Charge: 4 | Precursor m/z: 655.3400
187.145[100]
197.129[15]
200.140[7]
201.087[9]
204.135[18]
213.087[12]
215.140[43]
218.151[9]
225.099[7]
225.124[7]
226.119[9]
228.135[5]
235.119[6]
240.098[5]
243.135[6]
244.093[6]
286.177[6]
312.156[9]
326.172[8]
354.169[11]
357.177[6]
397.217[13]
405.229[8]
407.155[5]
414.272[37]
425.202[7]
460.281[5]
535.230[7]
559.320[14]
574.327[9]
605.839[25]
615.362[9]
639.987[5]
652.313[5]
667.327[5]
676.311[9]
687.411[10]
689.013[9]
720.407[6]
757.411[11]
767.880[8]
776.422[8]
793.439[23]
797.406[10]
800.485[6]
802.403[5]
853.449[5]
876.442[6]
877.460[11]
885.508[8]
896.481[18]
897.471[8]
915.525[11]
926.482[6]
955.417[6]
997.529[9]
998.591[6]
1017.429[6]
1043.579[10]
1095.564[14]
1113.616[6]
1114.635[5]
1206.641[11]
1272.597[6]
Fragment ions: y(2) (218.151), y(4) (460.281), y(5) (574.327), y(6) (687.411), y(7) (800.485), y(8) (915.525), y(9) (1043.579), y(10) (1206.641), y(15)^2 (876.442), b(2) (215.140), y(2)-18 (200.140), b(2)-18 (197.129), b(3)-18 (326.172), b(8)-17^2 (425.202), a(2) (187.145), int(QDI) (357.177), int(YQD) (407.155)
Proposed peptide: TLEQTGHVSSENKYQDILNEIAK with an M+1 precursor (confidence 90%)
PTMs: none | Calculated monoisotopic mass: 2616.3031 Da | Explained intensity: 38% | Protein: Ras GTPase-activating-like protein IQGAP2 (IQGAP2, Q13576) | Position in protein: 1380-1402 | Protein's organism: Homo sapiens | Neutral mass: 2617.331 Da (M+1 peak) | Residues the ladder does not order: T1-L2, E3-V8, S9-K13, E20-I21, A22-K23

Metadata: Source species: Homo sapiens. Protein digestion was performed with trypsin. Fragmentation mode: HCD.